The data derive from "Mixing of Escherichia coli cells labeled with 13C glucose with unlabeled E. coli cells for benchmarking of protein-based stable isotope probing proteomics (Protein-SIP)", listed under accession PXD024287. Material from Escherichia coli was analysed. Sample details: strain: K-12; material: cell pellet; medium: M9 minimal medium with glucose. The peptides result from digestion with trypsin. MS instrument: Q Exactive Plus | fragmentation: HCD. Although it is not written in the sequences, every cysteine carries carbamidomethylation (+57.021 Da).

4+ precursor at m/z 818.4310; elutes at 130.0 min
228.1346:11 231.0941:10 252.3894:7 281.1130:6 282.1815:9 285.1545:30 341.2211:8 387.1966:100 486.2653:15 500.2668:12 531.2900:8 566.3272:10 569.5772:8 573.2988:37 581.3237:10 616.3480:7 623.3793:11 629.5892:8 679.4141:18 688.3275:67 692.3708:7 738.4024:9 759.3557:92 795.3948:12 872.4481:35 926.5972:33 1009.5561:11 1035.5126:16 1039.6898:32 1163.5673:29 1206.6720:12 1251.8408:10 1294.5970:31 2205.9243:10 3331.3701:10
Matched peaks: 387.1966 (y(3)) | 486.2653 (y(4)) | 573.2988 (y(5)) | 688.3275 (y(6)) | 759.3557 (y(7)) | 872.4481 (y(8)) | 1035.5126 (y(9)) | 1163.5673 (y(10)) | 1294.5970 (y(11)) | 285.1545 (b(3)) | 566.3272 (b(6)) | 679.4141 (b(7)) | 228.1346 (QV internal) | 282.1815 (PAL internal) | 623.3793 (PALLLD internal)
Candidate sequences:
- GQVPALLLDDGTLLTEGVAIMQYLADSVPDR | probable
Mods: none
Elemental formula: C144H236N36O48S
Calculated mass: 3269.6853 Da
Precursor error: +2.9 ppm
Explained intensity: 69%
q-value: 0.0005
Species: Escherichia coli
Residues the ladder does not order: G1-V3, P4-L6, L8-I20, P29-R31